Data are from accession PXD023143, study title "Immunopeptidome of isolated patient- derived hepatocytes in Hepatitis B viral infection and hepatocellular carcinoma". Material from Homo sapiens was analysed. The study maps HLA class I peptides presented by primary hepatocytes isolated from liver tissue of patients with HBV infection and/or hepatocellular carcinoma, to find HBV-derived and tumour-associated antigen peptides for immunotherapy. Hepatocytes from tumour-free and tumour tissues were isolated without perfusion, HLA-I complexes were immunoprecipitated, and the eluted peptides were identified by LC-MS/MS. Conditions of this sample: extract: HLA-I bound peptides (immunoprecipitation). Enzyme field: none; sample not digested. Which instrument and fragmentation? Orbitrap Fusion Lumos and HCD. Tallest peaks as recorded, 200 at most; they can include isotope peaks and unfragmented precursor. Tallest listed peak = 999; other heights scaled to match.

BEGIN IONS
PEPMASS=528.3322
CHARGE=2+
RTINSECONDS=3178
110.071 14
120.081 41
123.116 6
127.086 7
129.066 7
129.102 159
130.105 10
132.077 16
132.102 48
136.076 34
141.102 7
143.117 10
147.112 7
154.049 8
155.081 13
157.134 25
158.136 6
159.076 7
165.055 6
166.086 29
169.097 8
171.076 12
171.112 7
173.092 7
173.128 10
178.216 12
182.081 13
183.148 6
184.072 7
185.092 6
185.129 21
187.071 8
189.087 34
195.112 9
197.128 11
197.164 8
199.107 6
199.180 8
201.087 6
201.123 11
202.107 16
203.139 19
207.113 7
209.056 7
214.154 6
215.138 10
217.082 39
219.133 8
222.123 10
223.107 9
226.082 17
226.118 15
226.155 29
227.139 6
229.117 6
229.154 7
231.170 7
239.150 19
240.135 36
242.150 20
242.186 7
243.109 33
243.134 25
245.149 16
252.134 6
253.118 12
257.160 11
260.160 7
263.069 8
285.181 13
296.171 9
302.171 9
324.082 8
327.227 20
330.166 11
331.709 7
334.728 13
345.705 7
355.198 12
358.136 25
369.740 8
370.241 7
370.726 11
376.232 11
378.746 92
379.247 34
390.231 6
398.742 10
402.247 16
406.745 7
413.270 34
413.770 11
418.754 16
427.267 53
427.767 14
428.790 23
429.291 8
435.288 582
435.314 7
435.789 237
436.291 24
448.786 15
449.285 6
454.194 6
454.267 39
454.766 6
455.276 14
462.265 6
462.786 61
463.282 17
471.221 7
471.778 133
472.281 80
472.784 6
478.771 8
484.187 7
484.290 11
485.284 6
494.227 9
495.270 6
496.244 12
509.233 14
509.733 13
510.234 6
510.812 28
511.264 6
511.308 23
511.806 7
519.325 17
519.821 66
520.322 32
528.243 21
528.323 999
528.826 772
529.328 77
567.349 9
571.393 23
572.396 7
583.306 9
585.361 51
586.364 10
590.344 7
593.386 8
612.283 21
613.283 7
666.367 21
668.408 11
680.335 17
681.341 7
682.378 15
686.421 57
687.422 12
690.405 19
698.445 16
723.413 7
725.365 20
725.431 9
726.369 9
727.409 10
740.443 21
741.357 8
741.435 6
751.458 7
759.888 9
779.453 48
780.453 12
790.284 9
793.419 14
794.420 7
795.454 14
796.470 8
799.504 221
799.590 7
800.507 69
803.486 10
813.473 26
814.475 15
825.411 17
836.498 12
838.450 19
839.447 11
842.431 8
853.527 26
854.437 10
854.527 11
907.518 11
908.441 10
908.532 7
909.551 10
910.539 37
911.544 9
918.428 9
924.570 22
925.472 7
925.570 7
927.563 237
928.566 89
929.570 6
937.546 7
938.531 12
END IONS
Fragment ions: y1+ = 132.102, y2+ = 203.139, y5+ = 571.393, y6+ = 686.421, y7+ = 799.504, y8+ = 927.563, b2+ = 257.160, b6+ = 740.443, b6++ = 370.726, b7+ = 853.527, b7++ = 427.267, b8+ = 924.570, b8++ = 462.786, y2-H2O+ = 185.129, y6-H2O+ = 668.408, y8-H2O+ = 909.551, y8-NH3+ = 910.539, y8-H2O++ = 455.276, b2-H2O+ = 239.150, b2-NH3+ = 240.135, b6-NH3+ = 723.413, b7-NH3+ = 836.498, b7-NH3++ = 418.754, b8-NH3++ = 454.267, precursor-H2O++ = 519.325, precursor-NH3++ = 519.821, internal-IDRV = 484.290, b7++ isotope = 427.767, b8-NH3++ isotope = 454.766, precursor-NH3++ isotope = 520.322, y5+ isotope = 572.396, y6+ isotope = 687.422, y7+ isotope = 800.507, b7+ isotope = 854.527, y8-NH3+ isotope = 911.544, b8+ isotope = 925.570, y8+ isotope = 928.566, y8+ 2nd isotope = 929.570
Best candidate: KQIDRVLAL - 99%
PTMs: none | Calculated mass: 1054.6499 Da | Precursor error: -0.0 ppm | Backbone bonds with an ion: 7 of 8 | Taxon: Homo sapiens | Precursor neutral mass: 1054.650 Da
Probably mixed in: SELLKNM[Oxidation]GF, charge 2, m/z 527.77; its peaks: y1+ = 166.086, b2+ = 217.082, y2+ = 223.107, b3+ = 330.166, y4+ = 484.187, y5+ = 612.283, y6+ = 725.365, y7+ = 838.450